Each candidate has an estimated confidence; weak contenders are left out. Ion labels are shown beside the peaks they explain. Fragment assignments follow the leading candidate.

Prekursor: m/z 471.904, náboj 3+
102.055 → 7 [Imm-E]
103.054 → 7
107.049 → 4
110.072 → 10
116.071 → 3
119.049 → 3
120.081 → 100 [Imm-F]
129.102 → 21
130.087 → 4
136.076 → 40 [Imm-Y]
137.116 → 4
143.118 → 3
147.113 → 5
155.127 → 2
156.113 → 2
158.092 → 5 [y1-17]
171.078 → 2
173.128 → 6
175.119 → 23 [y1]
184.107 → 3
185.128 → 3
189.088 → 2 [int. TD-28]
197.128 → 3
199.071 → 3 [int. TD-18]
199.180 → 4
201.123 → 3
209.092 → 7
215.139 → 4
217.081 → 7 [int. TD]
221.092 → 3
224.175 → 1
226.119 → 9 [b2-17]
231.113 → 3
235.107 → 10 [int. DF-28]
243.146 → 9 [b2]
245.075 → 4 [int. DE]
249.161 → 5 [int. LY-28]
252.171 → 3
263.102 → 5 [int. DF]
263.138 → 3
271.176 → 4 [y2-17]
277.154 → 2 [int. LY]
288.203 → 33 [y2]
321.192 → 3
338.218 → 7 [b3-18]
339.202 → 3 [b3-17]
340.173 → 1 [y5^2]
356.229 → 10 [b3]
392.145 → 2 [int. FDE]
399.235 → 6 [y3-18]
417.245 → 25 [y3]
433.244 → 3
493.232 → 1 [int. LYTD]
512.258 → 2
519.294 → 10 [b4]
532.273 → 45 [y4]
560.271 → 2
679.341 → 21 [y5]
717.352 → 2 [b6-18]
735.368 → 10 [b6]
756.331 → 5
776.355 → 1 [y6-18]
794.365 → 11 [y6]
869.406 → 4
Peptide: NKLYTDFDEIR
How sure: 98%
Alternative assignments: none in contention
PTMs: none; Molecular formula: C63H96N16O21; Matched intensity: 76%; Order not shown by the fragments: N1-K2

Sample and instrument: Species sampled: Homo sapiens. Sample details: material: formalin-fixed paraffin-embedded tumor tissue; clinical group: diffuse large B-cell lymphoma; mixed: patient tumor and super-SILAC cell line standard; extract: tryptic peptides, strong anion exchange fractionation. Proteins were cut into peptides with trypsin. Method used for fragmentation: HCD.